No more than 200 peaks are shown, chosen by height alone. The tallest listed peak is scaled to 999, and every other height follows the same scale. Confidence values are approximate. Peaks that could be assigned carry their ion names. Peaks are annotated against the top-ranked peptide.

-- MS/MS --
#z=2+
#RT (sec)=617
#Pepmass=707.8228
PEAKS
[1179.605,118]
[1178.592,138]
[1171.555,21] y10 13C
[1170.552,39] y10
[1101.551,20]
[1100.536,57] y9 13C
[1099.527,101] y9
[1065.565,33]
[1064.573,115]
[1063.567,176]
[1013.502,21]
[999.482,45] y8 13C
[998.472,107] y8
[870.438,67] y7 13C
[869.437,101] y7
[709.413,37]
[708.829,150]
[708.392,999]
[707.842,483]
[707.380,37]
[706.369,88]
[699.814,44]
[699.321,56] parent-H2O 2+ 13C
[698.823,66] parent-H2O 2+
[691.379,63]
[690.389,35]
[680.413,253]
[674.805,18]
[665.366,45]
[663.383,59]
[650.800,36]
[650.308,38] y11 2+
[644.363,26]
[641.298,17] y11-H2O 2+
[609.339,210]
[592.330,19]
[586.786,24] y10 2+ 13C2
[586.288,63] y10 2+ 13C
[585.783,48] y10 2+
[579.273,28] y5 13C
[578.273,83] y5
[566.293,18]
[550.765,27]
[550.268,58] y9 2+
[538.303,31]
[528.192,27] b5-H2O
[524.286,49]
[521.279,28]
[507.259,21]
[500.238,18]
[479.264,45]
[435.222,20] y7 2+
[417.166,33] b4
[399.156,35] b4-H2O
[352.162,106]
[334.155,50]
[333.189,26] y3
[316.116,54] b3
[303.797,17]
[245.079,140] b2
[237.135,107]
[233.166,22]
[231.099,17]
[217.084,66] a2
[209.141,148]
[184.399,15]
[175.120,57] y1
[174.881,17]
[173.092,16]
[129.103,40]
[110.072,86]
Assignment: DEATEYKNMSAR [99%]
Modifications: none
Formula: C57H91N17O23S
Theoretical neutral mass: 1413.6194 Da
Share of listed intensity explained: 26%
Backbone bonds with an ion: 8 of 11
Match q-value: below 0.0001
From protein: ATP-dependent Clp protease ATP-binding subunit signature (DEACI_0692, A0A8S0VVS2)
Protein positions: 686-697
Residues the ladder does not order: Y6-K7, N8-M9, S10-A11
Probable co-eluting peptide: HVDPEQVAQHVR (2+), giving b2 237.135, b3 352.162, y6 709.413, y9 1063.567, y10 1178.592

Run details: The sample derives from Acididesulfobacillus acetoxydans. Sample details: strain: DSM 29876; material: cells; medium: anoxic basal medium with glycerol and yeast extract; time: mid-exponential phase; treatment: nitrate as electron acceptor (20 mM nitrate). Proteins were proteolysed with trypsin. The peptide ions were fragmented by HCD; the mass spectrometer was Orbitrap Exploris 480.